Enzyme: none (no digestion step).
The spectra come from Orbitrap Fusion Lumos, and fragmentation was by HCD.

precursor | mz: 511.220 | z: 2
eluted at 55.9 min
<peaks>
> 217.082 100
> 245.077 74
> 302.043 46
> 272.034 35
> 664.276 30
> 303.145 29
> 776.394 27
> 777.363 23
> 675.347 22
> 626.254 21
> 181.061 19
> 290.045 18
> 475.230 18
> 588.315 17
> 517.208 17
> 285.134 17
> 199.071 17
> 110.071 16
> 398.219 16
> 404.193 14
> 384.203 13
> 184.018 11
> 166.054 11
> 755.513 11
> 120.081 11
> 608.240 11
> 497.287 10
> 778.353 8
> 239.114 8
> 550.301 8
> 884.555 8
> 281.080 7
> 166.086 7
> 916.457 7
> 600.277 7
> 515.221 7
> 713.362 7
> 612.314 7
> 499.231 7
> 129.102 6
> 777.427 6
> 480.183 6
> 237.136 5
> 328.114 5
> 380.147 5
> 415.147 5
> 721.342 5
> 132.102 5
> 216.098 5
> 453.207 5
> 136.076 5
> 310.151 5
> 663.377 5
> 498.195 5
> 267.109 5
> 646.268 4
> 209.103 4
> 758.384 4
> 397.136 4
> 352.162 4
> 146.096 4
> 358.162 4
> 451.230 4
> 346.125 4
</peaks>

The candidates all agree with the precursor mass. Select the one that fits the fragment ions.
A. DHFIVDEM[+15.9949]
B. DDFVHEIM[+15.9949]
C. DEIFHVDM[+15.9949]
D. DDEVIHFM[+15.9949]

Select C (DEIFHVDM[+15.9949]). Matching the b and y ions to the spectrum gives 2 for A, 1 for B, 8 for C and 1 for D.

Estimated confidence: 99%
Marked peaks: 217.082 [a2], 245.077 [b2], 664.276 [y5], 777.363 [y6], 517.208 [y4], 110.071 [Imm-H], 398.219 [int(IFH)], 384.203 [int(FHV)], 166.054 [y1], 120.081 [Imm-F], 497.287 [int(IFHV)], 281.080 [y2], 600.277 [y5-64], 713.362 [y6-64], 499.231 [int(FHVD)], 380.147 [y3], 453.207 [y4-64], 646.268 [y5-18], 352.162 [int(HVD)], 358.162 [b3]